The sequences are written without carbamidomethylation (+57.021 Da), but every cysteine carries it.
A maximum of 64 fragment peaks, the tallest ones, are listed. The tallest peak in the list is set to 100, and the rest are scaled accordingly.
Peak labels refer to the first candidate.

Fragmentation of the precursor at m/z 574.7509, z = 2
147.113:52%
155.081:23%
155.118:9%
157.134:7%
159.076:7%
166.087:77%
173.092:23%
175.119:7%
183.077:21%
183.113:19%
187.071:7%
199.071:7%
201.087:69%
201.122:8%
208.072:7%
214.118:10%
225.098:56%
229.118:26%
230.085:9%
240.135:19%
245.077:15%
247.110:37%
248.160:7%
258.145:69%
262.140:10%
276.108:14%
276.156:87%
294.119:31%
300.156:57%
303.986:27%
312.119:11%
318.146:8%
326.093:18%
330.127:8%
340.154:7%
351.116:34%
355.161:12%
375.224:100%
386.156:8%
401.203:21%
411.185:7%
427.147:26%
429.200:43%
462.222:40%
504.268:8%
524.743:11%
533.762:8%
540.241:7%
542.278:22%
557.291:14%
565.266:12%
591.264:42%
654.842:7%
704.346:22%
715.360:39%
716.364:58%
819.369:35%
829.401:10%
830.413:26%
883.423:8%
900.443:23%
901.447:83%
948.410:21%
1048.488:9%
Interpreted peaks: 147.113 (y1 +K) | 276.156 (y2 +E) | 462.222 (y4 +GE) | 591.264 (y5 +E) | 704.346 (y6 +L) | 819.369 (y7 +D) | 948.410 (y8 +E) | 201.087 (b2 +EA) | 330.127 (b3 +E) | 258.145 (y2-H2O) | 183.077 (b2-H2O) | 312.119 (b3-H2O) | 427.147 (b4-H2O) | 173.092 (a2) | 300.156 (int LEG) | 429.200 (int AEDL)
Sequence: EAEDLEGEEK
Reliability: confident
Mods: none
Monoisotopic mass: 1147.4881 Da
Cleavages seen: 7 of 9
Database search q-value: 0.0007
Protein: Hepatoma-derived growth factor (HDGF, Q9XSK7)
Position in protein: 171-180
Protein's organism: Bos taurus
Precursor neutral mass: 1147.487 Da
Stretches of unproven order: E1-A2, G7-E8
Probably co-isolated: VM(ox)ANPEQVDK [z=2] - 247.110 (b2) | 262.140 (y2) | 318.146 (b3) | 715.360 (y6) | 829.401 (y7) | 900.443 (y8)

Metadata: Derived from Bos taurus. Conditions of this sample: material: testes parenchyma. Digestion of the proteins employed trypsin. Recorded with HCD fragmentation (instrument: Q Exactive).